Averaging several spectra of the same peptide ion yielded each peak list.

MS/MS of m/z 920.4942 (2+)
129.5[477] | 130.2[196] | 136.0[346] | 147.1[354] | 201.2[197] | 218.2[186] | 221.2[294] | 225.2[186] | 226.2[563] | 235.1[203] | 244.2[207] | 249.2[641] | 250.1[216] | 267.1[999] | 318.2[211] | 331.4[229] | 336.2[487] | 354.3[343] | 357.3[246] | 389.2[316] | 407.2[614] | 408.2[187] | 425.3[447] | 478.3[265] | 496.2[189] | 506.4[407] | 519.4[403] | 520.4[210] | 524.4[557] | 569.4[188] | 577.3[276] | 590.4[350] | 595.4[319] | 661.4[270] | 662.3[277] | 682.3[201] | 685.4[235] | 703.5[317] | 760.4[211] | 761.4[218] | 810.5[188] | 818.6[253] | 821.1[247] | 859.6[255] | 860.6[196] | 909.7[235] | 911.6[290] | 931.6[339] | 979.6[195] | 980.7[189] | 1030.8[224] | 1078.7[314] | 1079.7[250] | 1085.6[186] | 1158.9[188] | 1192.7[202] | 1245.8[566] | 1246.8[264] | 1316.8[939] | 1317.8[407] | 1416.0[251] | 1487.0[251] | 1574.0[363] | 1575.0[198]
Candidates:
* EHSAVASQVIDLATSLAK [confident]
Modified residues: none
Calculated mass: 1838.9738 Da
Bonds covered: 15 of 17
Residues whose order the peaks leave open: E1-H2, T14-S15
Peak identities:
- 130.2: y1-17
- 147.1: y1
- 201.2: y2-17
- 218.2: y2
- 249.2: b2-18
- 267.1: b2
- 331.4: y3
- 336.2: b3-18
- 354.3: b3
- 407.2: b4-18
- 408.2: b4-18 iso1
- 425.3: b4
- 496.2: a5
- 506.4: b5-18
- 519.4: y5
- 524.4: b5
- 569.4: b11^2
- 577.3: b6-18
- 590.4: y6
- 595.4: b6
- 661.4: b13^2
- 682.3: b7
- 685.4: y7-18
- 703.5: y7
- 810.5: b8
- 818.6: y8
- 909.7: b9
- 911.6: p-18^2
- 931.6: y9
- 1030.8: y10
- 1158.9: y11
- 1245.8: y12
- 1246.8: y12 iso1
- 1316.8: y13
- 1317.8: y13 iso1
- 1416.0: y14
- 1487.0: y15
- 1574.0: y16
- 1575.0: y16 iso1

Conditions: Organism(s): Zea mays. Fragmentation technique: HCD. MS2 resolution: low (0.5 m/z tolerance).